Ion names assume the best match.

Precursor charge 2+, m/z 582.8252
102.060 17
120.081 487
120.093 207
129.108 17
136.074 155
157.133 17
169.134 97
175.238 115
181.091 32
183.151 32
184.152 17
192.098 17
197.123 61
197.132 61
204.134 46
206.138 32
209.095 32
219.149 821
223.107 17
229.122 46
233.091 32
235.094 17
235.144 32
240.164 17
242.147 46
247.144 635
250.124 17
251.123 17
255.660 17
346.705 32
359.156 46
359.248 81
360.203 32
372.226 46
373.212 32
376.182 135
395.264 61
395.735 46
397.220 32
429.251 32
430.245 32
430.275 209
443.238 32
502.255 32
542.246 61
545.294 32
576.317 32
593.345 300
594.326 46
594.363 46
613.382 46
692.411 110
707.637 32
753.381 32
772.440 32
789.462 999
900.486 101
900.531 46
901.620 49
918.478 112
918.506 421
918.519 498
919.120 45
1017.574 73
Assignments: y7 (789.46); a2 (219.15); b2 (247.14); F immonium (120.08); y8 (918.51); y5 (593.35); y4 (430.28); Y immonium (136.07); b3 (376.18); y6 (692.41); y8-H2O (900.49); int. PV-CO (169.13); y3 (359.25); y9 (1017.57); int. PV (197.13); int. VE (229.12); y6^2+ (346.71); y5-NH3 (576.32); y7-NH3 (772.44)
Assignment: FVEPVYAAIR [very strong, 99%]
Elemental formula: C56H85N13O14; Share of listed intensity explained: 68%; Backbone bonds with an ion: 7 of 9; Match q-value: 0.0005; Stretches of unproven order: A8-R10

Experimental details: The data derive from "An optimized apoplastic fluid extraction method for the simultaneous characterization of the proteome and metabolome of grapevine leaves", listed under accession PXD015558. The analysed material came from Vitis vinifera. Sample conditions: material: leaf apoplastic fluid; extract: apoplastic proteins, methanol/ammonium acetate precipitated, in-gel trypsin digest. enzyme=trypsin. Tandem mass spectra were obtained on TripleTOF 6600.